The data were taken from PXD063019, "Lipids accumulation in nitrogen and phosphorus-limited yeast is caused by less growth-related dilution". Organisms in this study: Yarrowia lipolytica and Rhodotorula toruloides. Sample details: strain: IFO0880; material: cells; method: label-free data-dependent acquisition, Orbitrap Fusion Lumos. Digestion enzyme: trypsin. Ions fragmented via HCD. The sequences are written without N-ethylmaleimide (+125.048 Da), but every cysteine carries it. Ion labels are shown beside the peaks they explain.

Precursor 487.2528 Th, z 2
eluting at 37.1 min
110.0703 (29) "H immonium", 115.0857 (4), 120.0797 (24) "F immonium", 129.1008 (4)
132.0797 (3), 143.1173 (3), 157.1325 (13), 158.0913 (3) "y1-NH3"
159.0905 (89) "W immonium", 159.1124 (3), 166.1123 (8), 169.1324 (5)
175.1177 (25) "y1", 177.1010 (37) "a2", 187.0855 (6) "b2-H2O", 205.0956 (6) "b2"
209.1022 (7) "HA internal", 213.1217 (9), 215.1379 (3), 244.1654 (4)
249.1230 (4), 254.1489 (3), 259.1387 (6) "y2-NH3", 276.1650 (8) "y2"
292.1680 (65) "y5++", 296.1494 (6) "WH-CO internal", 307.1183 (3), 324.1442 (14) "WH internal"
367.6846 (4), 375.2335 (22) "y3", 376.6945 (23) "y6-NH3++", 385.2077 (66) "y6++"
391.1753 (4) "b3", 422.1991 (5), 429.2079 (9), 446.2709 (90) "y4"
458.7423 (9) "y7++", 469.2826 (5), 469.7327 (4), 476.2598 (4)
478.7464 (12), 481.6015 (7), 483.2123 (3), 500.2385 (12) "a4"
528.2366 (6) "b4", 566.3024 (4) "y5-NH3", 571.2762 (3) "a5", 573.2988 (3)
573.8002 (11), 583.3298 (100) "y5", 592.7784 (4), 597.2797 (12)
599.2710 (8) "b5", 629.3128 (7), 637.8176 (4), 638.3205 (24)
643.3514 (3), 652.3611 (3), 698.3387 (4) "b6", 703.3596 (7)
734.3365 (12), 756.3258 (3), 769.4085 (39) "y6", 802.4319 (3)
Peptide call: GFWHAVTR 99%
Mods: none
Calculated mass: 972.4930 Da
Precursor mass error: -2.0 ppm
Matched intensity: 77%
Bonds covered: 7 of 7
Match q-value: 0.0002
Precursor neutral mass: 972.491 Da